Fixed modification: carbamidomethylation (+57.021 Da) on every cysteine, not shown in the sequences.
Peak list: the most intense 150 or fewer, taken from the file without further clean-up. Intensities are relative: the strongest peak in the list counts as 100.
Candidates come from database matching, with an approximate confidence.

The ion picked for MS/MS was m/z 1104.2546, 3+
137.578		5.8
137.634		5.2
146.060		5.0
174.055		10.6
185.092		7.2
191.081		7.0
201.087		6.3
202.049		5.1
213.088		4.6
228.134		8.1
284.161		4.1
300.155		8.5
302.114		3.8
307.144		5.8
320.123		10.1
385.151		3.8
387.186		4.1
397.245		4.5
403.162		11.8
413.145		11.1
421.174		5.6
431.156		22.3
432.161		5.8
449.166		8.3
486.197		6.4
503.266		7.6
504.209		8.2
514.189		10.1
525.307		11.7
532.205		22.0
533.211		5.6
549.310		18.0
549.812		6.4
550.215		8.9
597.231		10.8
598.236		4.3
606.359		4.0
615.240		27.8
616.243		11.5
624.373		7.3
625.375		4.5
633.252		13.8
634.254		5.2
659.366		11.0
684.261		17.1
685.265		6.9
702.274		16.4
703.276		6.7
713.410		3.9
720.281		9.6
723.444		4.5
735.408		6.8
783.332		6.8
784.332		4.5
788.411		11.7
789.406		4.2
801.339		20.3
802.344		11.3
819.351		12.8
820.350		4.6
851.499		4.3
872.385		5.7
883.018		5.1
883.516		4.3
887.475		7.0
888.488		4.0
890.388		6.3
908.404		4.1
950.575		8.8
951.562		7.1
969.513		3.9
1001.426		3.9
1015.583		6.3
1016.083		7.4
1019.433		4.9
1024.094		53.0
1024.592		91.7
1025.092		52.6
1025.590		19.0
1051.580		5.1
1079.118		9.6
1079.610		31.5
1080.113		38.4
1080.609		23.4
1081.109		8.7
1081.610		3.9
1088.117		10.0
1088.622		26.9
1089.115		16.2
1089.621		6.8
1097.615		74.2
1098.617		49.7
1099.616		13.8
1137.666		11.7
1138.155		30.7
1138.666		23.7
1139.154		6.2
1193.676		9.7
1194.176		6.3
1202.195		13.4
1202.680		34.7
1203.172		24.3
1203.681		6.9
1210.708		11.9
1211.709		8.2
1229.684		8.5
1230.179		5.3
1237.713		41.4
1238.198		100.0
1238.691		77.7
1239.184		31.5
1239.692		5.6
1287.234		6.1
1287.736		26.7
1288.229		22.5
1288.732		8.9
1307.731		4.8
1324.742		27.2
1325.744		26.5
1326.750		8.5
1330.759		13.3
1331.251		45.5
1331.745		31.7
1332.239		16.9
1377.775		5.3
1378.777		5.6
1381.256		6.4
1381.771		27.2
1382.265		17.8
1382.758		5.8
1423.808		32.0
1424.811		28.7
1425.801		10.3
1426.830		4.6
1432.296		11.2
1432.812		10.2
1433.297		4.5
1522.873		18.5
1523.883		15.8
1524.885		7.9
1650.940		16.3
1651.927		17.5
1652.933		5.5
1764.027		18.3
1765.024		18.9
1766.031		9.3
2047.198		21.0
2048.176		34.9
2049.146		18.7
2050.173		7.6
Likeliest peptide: ETW[+31.9898]TTSVAEVQPSVLQVVNLPLVERPVCK
Certainty: 90%
Mods: dioxidation on W3 | Chemical formula: C146H240N38O47S | Mass error: +4.3 ppm | Bonds covered: 21 of 28 | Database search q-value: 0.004 | Species: Bos taurus | Precursor neutral mass: 3309.742 Da | Order not fixed by the main ion series: E1-W3, P12-V14, P21-L22, P26-V27, C28-K29
Fragment ions: 185.092 (PS internal), 201.087 (AE internal), 213.088 (b2-H2O), 228.134 (VQ internal), 284.161 (PSV internal), 300.155 (VAE internal), 302.114 (TW[+31.9898]-H2O internal), 307.144 (y2), 320.123 (TW[+31.9898] internal), 387.186 (SVAE internal), 397.245 (PSVL internal), 421.174 (a3), 431.156 (b3-H2O), 432.161 (b3-H2O M+1), 449.166 (b3), 503.266 (y4), 525.307 (PSVLQ internal), 532.205 (b4-H2O), 533.211 (b4-H2O M+1), 549.310 (y9++), 549.812 (y9++ M+1), 550.215 (b4), 624.373 (PSVLQV internal), 625.375 (PSVLQV internal M+1), 633.252 (b5-H2O), 634.254 (b5-H2O M+1), 659.366 (y5), 720.281 (b6-H2O), 788.411 (y6), 819.351 (b7-H2O), 820.350 (b7-H2O M+1), 887.475 (y7), 890.388 (b8-H2O), 908.404 (b8), 1015.583 (y18-NH3++), 1016.083 (y18-NH3++ M+1), 1019.433 (b9-H2O), 1024.094 (y18++), 1024.592 (y18++ M+1), 1025.092 (y18++ M+2), 1025.590 (y18++ M+3), 1079.118 (y19-H2O++), 1079.610 (y9-H2O), 1080.609 (y9-H2O M+1), 1081.610 (y9-H2O M+2), 1088.117 (y19++), 1097.615 (y9), 1098.617 (y9 M+1), 1099.616 (y9 M+2), 1137.666 (y20++), 1193.676 (y10-NH3), 1202.195 (y21++), 1210.708 (y10), 1211.709 (y10 M+1), 1237.713 (y22++), 1287.234 (y23++), 1307.731 (y11-NH3), 1324.742 (y11), 1325.744 (y11 M+1), 1326.750 (y11 M+2), 1330.759 (y24++), 1381.256 (y25++), 1423.808 (y12), 1424.811 (y12 M+1), 1522.873 (y13), 1523.883 (y13 M+1), 1524.885 (y13 M+2), 1650.940 (y14), 1764.027 (y15), 1765.024 (y15 M+1), 1766.031 (y15 M+2), 2047.198 (y18)

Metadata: Species: Mus musculus. The protease used was trypsin. The measurements used Q Exactive as the mass spectrometer and HCD for fragmentation.